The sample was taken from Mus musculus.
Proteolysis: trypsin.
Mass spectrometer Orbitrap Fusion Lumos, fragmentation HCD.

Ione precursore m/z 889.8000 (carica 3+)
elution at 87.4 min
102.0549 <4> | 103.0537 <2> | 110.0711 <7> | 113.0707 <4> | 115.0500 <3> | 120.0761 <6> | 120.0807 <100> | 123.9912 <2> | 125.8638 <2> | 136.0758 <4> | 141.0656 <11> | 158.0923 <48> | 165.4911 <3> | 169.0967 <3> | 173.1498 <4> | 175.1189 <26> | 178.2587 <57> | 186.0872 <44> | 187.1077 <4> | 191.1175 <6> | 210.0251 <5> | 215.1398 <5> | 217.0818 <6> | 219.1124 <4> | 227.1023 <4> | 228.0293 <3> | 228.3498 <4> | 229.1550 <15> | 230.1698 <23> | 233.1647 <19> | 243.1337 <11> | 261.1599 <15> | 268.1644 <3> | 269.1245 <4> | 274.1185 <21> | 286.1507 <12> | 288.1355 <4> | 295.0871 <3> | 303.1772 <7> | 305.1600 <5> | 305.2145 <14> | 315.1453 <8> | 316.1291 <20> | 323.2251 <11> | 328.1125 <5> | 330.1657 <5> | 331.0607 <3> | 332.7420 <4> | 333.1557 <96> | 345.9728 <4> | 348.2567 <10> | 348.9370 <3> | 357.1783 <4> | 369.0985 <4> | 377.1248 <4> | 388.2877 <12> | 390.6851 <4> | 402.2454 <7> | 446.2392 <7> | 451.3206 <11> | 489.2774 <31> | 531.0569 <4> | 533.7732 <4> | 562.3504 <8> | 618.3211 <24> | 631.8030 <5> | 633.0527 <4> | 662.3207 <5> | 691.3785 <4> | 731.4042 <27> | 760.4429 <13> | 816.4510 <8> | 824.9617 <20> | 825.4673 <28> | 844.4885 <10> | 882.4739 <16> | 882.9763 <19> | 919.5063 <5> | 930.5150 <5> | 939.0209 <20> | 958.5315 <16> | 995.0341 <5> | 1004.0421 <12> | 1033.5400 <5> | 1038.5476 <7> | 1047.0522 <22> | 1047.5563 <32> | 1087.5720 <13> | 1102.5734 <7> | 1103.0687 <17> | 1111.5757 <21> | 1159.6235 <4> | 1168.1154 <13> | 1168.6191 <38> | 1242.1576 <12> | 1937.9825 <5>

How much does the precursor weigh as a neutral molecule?
Taking the proton mass 1.00728 off the m/z and then multiplying by 3 gives 2666.378 Da.

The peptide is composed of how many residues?
It has 20 residues.

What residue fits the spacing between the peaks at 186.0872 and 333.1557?
A difference of 147.0685 is observed; it matches phenylalanine (F), residue mass 147.0684.

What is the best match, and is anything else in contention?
{"NAFLESELDEK[TMTpro]ENLLESVQR": "99%"}

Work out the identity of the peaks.
175.1189	y1
303.1772	y2
402.2454	y3
489.2774	y4
618.3211	y5
731.4042	y6
844.4885	y7
958.5315	y8
1087.5720	y9
760.4429	y10^2
824.9617	y11^2
882.4739	y12^2
939.0209	y13^2
1047.0522	y15^2
1111.5757	y16^2
1168.1154	y17^2
186.0872	b2
333.1557	b3
446.2392	b4
286.1507	y2-17
816.4510	y11-17^2
995.0341	y14-17^2
1038.5476	y15-17^2
1102.5734	y16-18^2
1103.0687	y16-17^2
315.1453	b3-18
316.1291	b3-17
158.0923	a2
305.1600	a3
169.0967	internal SV-18
187.1077	internal SV
191.1175	internal AF-28
215.1398	internal LE-28
217.0818	internal ES
219.1124	internal AF
233.1647	internal FL-28
243.1337	internal LE
261.1599	internal FL
330.1657	internal LES
357.1783	internal ENL
562.3504	internal EK[TMTpro]
102.0549	imm(E)
120.0807	imm(F)
305.2145	tag ion
825.4673	y11^2 M+1
882.9763	y12^2 M+1
1047.5563	y15^2 M+1